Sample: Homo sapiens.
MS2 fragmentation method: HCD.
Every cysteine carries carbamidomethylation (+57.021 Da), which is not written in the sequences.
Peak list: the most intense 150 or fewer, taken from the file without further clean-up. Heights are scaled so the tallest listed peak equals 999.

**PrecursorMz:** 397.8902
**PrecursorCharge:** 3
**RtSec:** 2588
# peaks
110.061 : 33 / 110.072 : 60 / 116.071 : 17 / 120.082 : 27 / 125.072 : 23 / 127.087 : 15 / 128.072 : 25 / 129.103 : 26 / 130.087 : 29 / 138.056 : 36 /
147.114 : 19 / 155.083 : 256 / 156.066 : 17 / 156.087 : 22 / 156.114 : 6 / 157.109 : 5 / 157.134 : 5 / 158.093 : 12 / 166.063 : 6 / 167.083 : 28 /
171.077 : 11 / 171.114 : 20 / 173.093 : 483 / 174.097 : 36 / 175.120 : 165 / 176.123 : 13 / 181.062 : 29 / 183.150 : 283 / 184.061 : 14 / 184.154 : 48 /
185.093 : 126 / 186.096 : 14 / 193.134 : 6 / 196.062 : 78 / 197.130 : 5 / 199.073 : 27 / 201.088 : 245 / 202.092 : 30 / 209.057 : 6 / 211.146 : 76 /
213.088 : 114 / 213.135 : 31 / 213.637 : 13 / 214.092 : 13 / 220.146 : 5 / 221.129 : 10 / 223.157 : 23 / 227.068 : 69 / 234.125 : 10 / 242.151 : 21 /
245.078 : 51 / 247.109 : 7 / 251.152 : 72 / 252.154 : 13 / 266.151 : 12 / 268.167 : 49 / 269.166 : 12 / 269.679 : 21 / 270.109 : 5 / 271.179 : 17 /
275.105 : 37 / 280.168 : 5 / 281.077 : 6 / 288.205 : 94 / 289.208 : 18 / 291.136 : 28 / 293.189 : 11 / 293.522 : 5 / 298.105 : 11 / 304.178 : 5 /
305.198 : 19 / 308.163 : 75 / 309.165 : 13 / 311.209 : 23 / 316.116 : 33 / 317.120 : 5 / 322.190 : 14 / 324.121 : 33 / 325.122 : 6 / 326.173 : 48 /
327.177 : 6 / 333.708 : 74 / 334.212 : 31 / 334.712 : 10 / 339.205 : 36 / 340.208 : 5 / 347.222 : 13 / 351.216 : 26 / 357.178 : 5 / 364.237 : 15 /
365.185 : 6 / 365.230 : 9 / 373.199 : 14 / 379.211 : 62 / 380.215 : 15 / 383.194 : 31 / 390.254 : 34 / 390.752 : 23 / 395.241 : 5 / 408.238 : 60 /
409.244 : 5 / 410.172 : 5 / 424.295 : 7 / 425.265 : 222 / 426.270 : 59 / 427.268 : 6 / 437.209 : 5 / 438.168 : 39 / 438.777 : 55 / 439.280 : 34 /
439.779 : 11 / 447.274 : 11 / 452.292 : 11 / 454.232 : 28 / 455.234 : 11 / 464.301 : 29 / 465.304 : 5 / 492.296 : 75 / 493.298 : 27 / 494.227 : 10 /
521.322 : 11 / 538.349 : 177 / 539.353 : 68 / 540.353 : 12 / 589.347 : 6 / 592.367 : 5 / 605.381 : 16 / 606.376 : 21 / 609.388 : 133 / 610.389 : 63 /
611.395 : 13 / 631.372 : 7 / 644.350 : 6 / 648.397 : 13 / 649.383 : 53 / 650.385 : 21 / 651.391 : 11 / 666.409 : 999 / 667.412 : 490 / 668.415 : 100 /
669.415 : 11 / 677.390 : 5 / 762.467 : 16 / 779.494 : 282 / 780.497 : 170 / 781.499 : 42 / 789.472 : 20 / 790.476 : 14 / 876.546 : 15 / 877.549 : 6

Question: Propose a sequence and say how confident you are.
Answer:
#1 AEDPLGAIHLR | 0.99

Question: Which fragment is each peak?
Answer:
* 110.07 = immonium H
* 157.11 = y1-H2O
* 158.09 = y1-NH3
* 171.11 = int(LG)
* 173.09 = a2
* 174.10 = a2 isotope
* 175.12 = y1
* 176.12 = y1 isotope
* 183.15 = int(PL-CO)
* 184.15 = int(PL-CO) isotope
* 185.09 = int(DP-CO)
* 186.10 = int(DP-CO) isotope
* 201.09 = b2
* 202.09 = b2 isotope
* 211.15 = int(PL)
* 213.09 = int(DP)
* 213.14 = y3²⁺
* 213.64 = y3²⁺ isotope
* 214.09 = int(DP) isotope
* 223.16 = int(IH-CO)
* 227.07 = int(ED-H2O)
* 242.15 = int(LGA)
* 245.08 = int(ED)
* 251.15 = int(IH)
* 252.15 = int(IH) isotope
* 268.17 = int(PLG)
* 269.68 = y4²⁺
* 271.18 = y2-NH3
* 288.21 = y2
* 289.21 = y2 isotope
* 298.11 = b3-H2O
* 305.20 = y5²⁺
* 316.12 = b3
* 317.12 = b3 isotope
* 322.19 = int(AIH)
* 326.17 = int(DPL)
* 327.18 = int(DPL) isotope
* 333.71 = y6²⁺
* 334.21 = y6²⁺ isotope
* 334.71 = y6²⁺ 2nd isotope
* 339.21 = int(PLGA)
* 340.21 = int(PLGA) isotope
* 364.24 = int(IHL)
* 379.21 = int(GAIH)
* 380.22 = int(GAIH) isotope
* 383.19 = int(DPLG)
* 390.25 = y7²⁺
* 390.75 = y7²⁺ isotope
* 408.24 = y3-NH3
* 409.24 = y3-NH3 isotope
* 425.27 = y3
* 426.27 = y3 isotope
* 438.78 = y8²⁺
* 439.28 = y8²⁺ isotope
* 439.78 = y8²⁺ 2nd isotope
* 452.29 = int(PLGAI)
* 521.32 = y4-NH3
* 538.35 = y4
* 539.35 = y4 isotope
* 540.35 = y4 2nd isotope
* 589.35 = int(PLGAIH)
* 609.39 = y5
* 610.39 = y5 isotope
* 611.40 = y5 2nd isotope
* 649.38 = y6-NH3
* 650.39 = y6-NH3 isotope
* 651.39 = y6-NH3 2nd isotope
* 666.41 = y6
* 667.41 = y6 isotope
* 668.42 = y6 2nd isotope
* 669.42 = y6 3rd isotope
* 762.47 = y7-NH3
* 779.49 = y7
* 780.50 = y7 isotope
* 781.50 = y7 2nd isotope
* 876.55 = y8
* 877.55 = y8 isotope

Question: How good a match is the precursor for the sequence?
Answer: Computed m/z 397.8875, giving +6.7 ppm error.